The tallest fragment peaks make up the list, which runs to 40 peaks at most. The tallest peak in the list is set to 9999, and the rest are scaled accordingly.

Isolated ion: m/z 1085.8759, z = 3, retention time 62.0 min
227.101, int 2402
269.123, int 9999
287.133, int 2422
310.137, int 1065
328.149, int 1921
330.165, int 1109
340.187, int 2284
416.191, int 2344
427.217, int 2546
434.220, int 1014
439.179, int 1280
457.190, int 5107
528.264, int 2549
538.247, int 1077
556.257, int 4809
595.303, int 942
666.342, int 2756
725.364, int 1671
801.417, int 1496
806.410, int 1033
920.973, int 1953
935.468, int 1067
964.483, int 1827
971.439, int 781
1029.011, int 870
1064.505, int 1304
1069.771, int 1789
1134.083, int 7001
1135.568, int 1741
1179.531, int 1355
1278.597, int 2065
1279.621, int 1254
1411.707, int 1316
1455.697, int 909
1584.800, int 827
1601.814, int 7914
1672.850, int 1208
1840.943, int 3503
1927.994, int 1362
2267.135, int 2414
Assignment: NATFPETEVPIESPAAPLIVDEEK[+14.0157]TESAEK - speculative; alternatively NATFPETEVPIESPAAPLIVDEEKTE[+14.0157]SAEK - speculative
The fragments leave the site open.
Peak assignments under the best match: [(269.123, "b3-H2O"), (1601.814, "y14"), (1134.083, "y21++"), (457.190, "int. PETE"), (556.257, "int. PETEV"), (1840.943, "y17"), (427.217, "int. TEVP"), (287.133, "b3"), (2267.135, "y21"), (227.101, "int. PE"), (416.191, "b4-H2O"), (340.187, "int. PIE"), (1278.597, "y11"), (920.973, "y17++"), (328.149, "int. PET"), (964.483, "y18++"), (801.417, "y14++"), (1927.994, "y18"), (1179.531, "y10"), (1411.707, "b26++"), (1064.505, "y9"), (1672.850, "y15"), (330.165, "y3-NH3"), (935.468, "y8"), (310.137, "int. PET-H2O"), (806.410, "y7"), (434.220, "y4"), (595.303, "int. PIESPA"), (1029.011, "y19++"), (1584.800, "y14-NH3"), (971.439, "b9-H2O")]

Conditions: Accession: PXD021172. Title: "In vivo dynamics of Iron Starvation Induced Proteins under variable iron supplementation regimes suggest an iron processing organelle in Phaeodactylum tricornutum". The sample originates from Phaeodactylum tricornutum. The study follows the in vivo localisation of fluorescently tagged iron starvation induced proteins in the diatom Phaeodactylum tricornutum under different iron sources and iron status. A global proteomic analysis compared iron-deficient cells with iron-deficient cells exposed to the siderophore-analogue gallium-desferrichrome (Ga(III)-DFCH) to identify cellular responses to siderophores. Recorded for this sample: material: cells. The enzyme used for digestion was trypsin. Instrument = Q Exactive Plus.